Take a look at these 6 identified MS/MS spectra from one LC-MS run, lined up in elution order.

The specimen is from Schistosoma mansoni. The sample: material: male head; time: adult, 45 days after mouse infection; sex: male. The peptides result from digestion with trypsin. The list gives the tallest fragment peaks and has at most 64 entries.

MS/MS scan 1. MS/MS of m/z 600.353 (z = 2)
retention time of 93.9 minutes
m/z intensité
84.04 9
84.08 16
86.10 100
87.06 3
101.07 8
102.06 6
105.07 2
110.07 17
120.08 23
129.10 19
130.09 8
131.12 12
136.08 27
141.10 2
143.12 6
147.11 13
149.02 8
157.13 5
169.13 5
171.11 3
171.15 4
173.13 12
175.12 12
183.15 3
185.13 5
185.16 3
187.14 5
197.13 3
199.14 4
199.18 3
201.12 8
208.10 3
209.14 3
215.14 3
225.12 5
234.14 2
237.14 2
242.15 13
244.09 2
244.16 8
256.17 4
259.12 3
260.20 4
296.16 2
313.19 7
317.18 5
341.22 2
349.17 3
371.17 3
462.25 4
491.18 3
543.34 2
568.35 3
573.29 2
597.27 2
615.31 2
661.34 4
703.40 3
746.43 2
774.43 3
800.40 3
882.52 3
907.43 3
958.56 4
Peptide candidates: {"LQALALQLSDK": "near certain"}
Intensity explained: 47%
Cleavages seen: 7 of 10
Matched peaks: 147.11 (y1) | 349.17 (y3) | 462.25 (y4) | 703.40 (y6) | 774.43 (y7) | 958.56 (y9) | 242.15 (b2) | 313.19 (b3) | 129.10 (y1-18) | 130.09 (y1-17) | 573.29 (y5-17) | 225.12 (b2-17) | 296.16 (b3-17) | 256.17 (internal ALA) | 84.04 (imm Q-17) | 84.08 (imm K-17) | 86.10 (imm L/I) | 101.07 (imm Q)

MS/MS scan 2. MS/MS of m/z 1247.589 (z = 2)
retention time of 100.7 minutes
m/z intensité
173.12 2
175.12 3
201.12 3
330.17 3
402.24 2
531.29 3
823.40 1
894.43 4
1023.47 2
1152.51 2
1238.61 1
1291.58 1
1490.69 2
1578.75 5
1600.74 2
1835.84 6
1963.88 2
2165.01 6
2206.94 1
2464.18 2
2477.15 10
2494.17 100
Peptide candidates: {"SLEISEQEAAQREEAYEENIR": "near certain"}
Intensity explained: 90%
Cleavages seen: 11 of 20
Matched peaks: 175.12 (y1) | 402.24 (y3) | 531.29 (y4) | 823.40 (y6) | 894.43 (y7) | 1023.47 (y8) | 1152.51 (y9) | 1578.75 (y13) | 1835.84 (y15) | 2165.01 (y18) | 201.12 (b2) | 330.17 (b3) | 1600.74 (b14) | 1963.88 (b17) | 1291.58 (y10-17) | 1490.69 (y12-17) | 2494.17 (precursor)

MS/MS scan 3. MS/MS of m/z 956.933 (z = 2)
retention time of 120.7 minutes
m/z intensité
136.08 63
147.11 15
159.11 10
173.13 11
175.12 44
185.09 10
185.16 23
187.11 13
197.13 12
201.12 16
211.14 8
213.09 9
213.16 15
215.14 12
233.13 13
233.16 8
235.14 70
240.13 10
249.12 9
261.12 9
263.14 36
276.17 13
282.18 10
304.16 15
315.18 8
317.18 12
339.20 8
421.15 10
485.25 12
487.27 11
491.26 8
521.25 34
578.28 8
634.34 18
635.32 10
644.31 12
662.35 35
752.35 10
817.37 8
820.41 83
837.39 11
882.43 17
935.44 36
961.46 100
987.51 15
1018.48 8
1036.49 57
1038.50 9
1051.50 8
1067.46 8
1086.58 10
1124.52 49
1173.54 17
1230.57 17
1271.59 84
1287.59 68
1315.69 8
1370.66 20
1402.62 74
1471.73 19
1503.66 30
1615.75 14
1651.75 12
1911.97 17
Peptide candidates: {"YVFTDGGHTDWISC(+57.02)VR": "near certain"}
Intensity explained: 49%
Cleavages seen: 12 of 15
Matched peaks: 175.12 (y1) | 521.25 (y4) | 634.34 (y5) | 820.41 (y6) | 935.44 (y7) | 1036.49 (y8) | 1173.54 (y9) | 1230.57 (y10) | 1287.59 (y11) | 1402.62 (y12) | 1503.66 (y13) | 752.35 (y13^2) | 263.14 (b2) | 1018.48 (y8-18) | 578.28 (y9-18^2) | 817.37 (y14-17^2) | 235.14 (a2) | 173.13 (internal IS-28) | 201.12 (internal IS) | 249.12 (internal FT) | 136.08 (imm Y)

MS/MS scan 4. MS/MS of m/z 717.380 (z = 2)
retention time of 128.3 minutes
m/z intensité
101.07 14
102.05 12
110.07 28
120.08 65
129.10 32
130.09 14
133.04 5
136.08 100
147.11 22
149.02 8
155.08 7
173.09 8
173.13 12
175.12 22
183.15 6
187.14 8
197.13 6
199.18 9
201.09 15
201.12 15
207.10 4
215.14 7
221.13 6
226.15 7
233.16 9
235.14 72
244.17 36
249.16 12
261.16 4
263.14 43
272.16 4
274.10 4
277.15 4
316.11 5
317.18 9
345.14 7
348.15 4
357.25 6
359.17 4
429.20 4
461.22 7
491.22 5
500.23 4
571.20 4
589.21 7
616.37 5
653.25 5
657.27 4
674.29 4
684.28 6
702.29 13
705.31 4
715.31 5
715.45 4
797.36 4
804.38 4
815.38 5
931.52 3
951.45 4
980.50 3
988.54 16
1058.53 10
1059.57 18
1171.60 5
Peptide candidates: {"VYISDAAEDLLPK": "very likely"}
Intensity explained: 46%
Cleavages seen: 5 of 12
Matched peaks: 147.11 (y1) | 244.17 (y2) | 357.25 (y3) | 1058.53 (y10) | 263.14 (b2) | 129.10 (y1-18) | 130.09 (y1-17) | 226.15 (y2-18) | 235.14 (a2) | 316.11 (internal AED) | 345.14 (internal SDAA) | 429.20 (internal AEDL) | 102.05 (imm E) | 136.08 (imm Y)

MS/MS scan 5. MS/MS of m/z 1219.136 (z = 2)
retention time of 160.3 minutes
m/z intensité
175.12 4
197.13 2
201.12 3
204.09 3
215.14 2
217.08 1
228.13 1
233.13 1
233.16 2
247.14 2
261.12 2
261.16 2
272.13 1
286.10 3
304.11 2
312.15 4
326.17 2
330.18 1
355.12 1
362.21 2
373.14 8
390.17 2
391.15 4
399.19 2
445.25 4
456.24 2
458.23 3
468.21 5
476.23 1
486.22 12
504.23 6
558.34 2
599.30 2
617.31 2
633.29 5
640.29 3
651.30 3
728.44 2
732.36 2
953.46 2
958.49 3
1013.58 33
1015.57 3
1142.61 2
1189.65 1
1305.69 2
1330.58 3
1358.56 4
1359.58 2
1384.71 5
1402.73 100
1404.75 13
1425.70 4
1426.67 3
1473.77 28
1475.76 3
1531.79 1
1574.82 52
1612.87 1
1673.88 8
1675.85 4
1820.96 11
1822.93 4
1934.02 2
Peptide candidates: {"ISSDTIFVTAPYEPTSGIIGVNR": "near certain"}
Intensity explained: 76%
Cleavages seen: 14 of 22
Matched peaks: 175.12 (y1) | 445.25 (y4) | 558.34 (y5) | 728.44 (y7) | 1013.58 (y10) | 1142.61 (y11) | 1305.69 (y12) | 1402.73 (y13) | 1473.77 (y14) | 1574.82 (y15) | 1673.88 (y16) | 1820.96 (y17) | 1934.02 (y18) | 201.12 (b2) | 504.23 (b5) | 617.31 (b6) | 272.13 (y2-17) | 1384.71 (y13-18) | 486.22 (b5-18) | 599.30 (b6-18) | 476.23 (a5) | 197.13 (internal TI-18) | 215.14 (internal TI) | 217.08 (internal DT) | 233.13 (internal PY-28) | 233.16 (internal IF-28) | 247.14 (internal FV) | 261.12 (internal PY) | 261.16 (internal IF) | 286.10 (internal SDT-18) | 304.11 (internal SDT) | 362.21 (internal TIF) | 390.17 (internal PYE) | 391.15 (internal SSDT) | 456.24 (internal PTSGI)

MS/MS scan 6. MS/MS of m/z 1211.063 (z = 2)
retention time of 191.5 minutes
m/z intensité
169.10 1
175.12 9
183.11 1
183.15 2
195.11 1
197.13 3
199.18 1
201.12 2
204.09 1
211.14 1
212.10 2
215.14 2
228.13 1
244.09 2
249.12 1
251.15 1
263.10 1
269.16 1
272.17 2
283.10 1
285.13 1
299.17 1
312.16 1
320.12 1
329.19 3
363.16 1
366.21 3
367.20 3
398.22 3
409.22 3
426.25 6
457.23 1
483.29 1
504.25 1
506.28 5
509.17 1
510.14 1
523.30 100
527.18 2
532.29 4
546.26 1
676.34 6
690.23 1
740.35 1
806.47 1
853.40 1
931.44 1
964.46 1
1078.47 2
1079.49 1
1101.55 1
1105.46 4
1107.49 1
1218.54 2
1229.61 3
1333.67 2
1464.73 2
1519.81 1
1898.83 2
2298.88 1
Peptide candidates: {"EGNEDYIFHLLTGYMDPPPGR": "very likely"}
Intensity explained: 67%
Cleavages seen: 5 of 20
Matched peaks: 175.12 (y1) | 426.25 (y4) | 523.30 (y5) | 1105.46 (b9) | 1218.54 (b10) | 1898.83 (b16) | 409.22 (y4-17) | 506.28 (y5-17) | 283.10 (b3-18) | 527.18 (b5-18) | 195.11 (internal PP) | 197.13 (internal LT-18) | 215.14 (internal LT) | 244.09 (internal NE) | 251.15 (internal HL) | 285.13 (internal FH) | 398.22 (internal IFH)